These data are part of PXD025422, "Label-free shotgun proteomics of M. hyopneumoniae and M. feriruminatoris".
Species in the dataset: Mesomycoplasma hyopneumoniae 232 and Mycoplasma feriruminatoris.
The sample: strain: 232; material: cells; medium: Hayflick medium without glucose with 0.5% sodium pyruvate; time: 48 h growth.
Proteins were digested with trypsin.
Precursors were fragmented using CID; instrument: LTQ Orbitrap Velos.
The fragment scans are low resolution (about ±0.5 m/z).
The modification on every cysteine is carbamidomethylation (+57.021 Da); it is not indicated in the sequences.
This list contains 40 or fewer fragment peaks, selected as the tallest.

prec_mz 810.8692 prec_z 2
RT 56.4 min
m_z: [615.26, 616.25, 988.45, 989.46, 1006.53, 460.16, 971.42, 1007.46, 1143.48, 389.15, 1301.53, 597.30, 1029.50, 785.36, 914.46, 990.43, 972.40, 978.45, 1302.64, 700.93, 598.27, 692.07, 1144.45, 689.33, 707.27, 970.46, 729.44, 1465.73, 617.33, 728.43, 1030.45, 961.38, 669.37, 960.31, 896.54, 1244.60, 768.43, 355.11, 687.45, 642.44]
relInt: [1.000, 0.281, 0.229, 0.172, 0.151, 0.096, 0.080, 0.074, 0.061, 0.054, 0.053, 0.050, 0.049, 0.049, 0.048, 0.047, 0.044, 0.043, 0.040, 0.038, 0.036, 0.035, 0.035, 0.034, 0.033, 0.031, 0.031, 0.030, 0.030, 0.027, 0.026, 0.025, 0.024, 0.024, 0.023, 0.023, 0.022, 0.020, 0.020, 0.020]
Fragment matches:
y3: 355.11
y5: 615.26
y6: 728.43
y7: 785.36
y8: 914.46
y9: 1029.50
y10: 1143.48
y11: 1244.60
y12: 1301.53
y13^2: 700.93
y14^2: 729.44
b7: 707.27
b10: 1006.53
b14: 1465.73
y5-H2O: 597.30
y7-NH3: 768.43
y8-H2O: 896.54
b5-H2O: 460.16
b7-H2O: 689.33
b10-H2O: 988.45
a10: 978.45
y5 13C: 616.25
b10-H2O 13C: 989.46
b10 13C: 1007.46
y9 13C: 1030.45
y10 13C: 1144.45
y12 13C: 1302.64
Peptide: YGVGTNDEGIPYQAH
Assignment confidence: high, 99%
Modifications: none
Chemical formula: C71H101N19O25
Precursor error: +1.4 ppm
Matched intensity: 85%
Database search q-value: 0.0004
From protein: RNA polymerase sigma factor (rpoD, Q601Y8)
Protein positions: 622-636
Taxon: Mesomycoplasma hyopneumoniae
Neutral mass: 1619.724 Da
Specificity: one end was not made by the enzyme
Residues whose order the peaks leave open: P11-Y12, Q13-A14